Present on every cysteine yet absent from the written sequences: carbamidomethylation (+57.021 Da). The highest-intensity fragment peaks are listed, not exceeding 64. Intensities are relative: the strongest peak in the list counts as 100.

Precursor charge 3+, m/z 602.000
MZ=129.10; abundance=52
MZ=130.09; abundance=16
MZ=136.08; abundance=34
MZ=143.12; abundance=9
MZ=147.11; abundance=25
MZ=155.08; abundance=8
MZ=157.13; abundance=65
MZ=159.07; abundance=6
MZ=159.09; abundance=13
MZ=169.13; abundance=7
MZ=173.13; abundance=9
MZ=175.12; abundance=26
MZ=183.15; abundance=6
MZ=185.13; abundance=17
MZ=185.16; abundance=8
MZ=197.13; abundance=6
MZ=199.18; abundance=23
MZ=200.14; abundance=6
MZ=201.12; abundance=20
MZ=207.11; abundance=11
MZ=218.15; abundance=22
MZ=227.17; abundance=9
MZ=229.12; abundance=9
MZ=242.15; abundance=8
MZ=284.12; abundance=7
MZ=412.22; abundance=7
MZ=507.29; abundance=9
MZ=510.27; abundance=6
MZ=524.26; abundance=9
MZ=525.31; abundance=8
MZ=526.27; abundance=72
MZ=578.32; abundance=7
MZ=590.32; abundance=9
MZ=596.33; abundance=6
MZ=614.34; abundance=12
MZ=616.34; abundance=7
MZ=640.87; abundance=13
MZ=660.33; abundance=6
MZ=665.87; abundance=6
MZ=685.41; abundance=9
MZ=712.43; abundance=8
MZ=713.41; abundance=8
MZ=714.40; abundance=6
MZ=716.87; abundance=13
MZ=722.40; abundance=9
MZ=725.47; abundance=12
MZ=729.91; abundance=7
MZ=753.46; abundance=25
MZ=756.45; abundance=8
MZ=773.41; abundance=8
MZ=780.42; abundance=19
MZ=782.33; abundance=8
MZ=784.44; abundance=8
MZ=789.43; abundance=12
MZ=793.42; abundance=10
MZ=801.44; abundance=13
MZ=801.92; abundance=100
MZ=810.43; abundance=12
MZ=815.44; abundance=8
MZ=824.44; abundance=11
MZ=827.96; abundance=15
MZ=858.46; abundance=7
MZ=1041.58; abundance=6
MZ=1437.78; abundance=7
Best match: AIGLIRELREEYWR
P(correct): 0.99
Could also be: none in contention
Modifications: none; Theoretical neutral mass: 1802.9792 Da; Intensity explained: 53%; Cleavages seen: 8 of 13; Order taken from the database: L4-E7, L8-R9
Ions assigned: 136.08 -> Y immonium | 157.13 -> a2 | 159.09 -> W immonium | 175.12 -> y1 | 185.13 -> b2 | 199.18 -> internal-LI-28 | 227.17 -> internal-LI | 242.15 -> b3 | 524.26 -> y3 | 526.27 -> y7^2 | 578.32 -> y13^3 | 596.33 -> precursor-17^3 | 640.87 -> b11^2 | 660.33 -> y9-17^2 | 716.87 -> y10-17^2 | 722.40 -> b12^2 | 753.46 -> b7 | 773.41 -> y11-17^2 | 782.33 -> y5 | 801.92 -> y12-17^2 | 810.43 -> y12^2 | 815.44 -> b13^2 | 858.46 -> y13-17^2

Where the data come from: Conditions of this sample: organism: Homo sapiens; material: dental calculus (archaeological). Digested with trypsin. Data were collected with HCD fragmentation on Q Exactive Plus.